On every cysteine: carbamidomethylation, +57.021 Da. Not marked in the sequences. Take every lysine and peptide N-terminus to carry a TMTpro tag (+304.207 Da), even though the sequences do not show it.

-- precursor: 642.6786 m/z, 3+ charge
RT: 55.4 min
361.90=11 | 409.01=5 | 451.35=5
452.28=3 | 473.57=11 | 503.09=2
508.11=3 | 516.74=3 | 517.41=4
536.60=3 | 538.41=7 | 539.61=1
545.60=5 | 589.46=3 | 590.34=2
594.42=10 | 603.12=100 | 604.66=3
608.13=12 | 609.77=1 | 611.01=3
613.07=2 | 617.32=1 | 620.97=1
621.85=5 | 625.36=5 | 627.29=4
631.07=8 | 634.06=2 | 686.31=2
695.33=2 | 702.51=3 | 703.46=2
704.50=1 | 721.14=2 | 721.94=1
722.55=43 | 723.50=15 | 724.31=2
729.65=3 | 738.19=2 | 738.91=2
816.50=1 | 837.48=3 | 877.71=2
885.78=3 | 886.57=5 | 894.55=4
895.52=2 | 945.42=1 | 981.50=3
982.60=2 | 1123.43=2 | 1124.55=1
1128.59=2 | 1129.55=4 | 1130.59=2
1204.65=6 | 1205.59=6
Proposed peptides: {"FHLNESGDPSSK": "99%"}
Formula: C72[13C]14H134N18[15N]4O27
Calculated mass: 1925.0140 Da
Error: -0.0 ppm
Matched intensity: 64%
Cleavages seen: 9 of 11
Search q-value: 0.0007
Observed mass: 1925.014 Da
Stretches of unproven order: F1-H2, N4-E5
Fragment ions:
ion	m/z
y1	451.35
y2	538.41
y3	625.36
y4	722.55
y4++	361.90
y5	837.48
y6	894.55
y7	981.50
b2	589.46
b3	702.51
b5++	473.57
b6++	516.74
b8	1204.65
b8++	603.12
y4 isotope	723.50
y6 isotope	895.52
y7 isotope	982.60

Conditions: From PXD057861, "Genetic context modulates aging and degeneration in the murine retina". Taxon: Mus musculus. Conditions of this sample: material: retina; mixed conditions: nine mouse strains at 4, 12 and 18 months, both sexes, plus pooled carrier channel. For digestion, trypsin was used. Instrument: Orbitrap Eclipse, CID. Expect fragment mass errors of up to 0.5 m/z.